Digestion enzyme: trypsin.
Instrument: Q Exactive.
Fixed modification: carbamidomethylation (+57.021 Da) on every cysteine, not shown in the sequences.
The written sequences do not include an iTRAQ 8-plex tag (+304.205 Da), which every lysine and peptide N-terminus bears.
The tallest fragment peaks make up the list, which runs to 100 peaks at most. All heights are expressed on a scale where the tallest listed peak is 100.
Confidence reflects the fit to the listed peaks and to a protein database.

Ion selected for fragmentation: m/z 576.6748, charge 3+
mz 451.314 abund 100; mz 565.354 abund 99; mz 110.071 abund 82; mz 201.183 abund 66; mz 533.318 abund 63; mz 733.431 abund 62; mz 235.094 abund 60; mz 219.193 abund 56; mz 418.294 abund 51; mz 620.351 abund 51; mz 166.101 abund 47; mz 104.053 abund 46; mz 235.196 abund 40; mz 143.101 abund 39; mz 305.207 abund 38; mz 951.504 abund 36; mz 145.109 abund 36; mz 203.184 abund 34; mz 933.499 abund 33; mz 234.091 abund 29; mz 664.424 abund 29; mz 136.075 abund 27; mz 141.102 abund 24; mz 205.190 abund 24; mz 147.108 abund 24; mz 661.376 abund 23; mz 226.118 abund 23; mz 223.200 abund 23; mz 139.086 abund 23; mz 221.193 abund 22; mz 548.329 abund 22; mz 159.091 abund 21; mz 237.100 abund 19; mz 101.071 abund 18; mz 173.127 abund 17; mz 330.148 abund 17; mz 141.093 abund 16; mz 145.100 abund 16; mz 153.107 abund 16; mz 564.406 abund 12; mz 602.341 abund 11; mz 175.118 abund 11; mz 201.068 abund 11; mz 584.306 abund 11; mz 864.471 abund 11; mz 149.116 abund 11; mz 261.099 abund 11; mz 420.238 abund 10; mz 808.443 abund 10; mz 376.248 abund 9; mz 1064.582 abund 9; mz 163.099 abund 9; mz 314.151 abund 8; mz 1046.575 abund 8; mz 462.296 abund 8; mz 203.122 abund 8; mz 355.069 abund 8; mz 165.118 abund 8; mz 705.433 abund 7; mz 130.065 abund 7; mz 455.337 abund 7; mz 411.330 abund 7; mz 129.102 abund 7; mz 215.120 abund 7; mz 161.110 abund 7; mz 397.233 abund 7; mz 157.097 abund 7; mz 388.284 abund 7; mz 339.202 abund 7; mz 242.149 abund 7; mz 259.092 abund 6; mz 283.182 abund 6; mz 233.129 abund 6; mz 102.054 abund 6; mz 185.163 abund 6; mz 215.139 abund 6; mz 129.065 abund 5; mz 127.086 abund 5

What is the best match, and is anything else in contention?
LN[Deamidated]SLMSLVNK
P(correct): 99%
Runners-up: none

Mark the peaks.
mz,ion
451.31,y1
565.35,y2
283.18,y2^2
664.42,y3
418.29,b1
533.32,b2
620.35,b3
733.43,b4
864.47,b5
951.50,b6
1064.58,b7
548.33,y2-NH3
602.34,b3-H2O
933.50,b6-H2O
1046.58,b7-H2O
705.43,a4
104.05,Imm-M

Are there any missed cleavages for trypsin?
Zero missed sites.

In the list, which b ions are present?
b1, b2, b3, b4, b5, b6 and b7.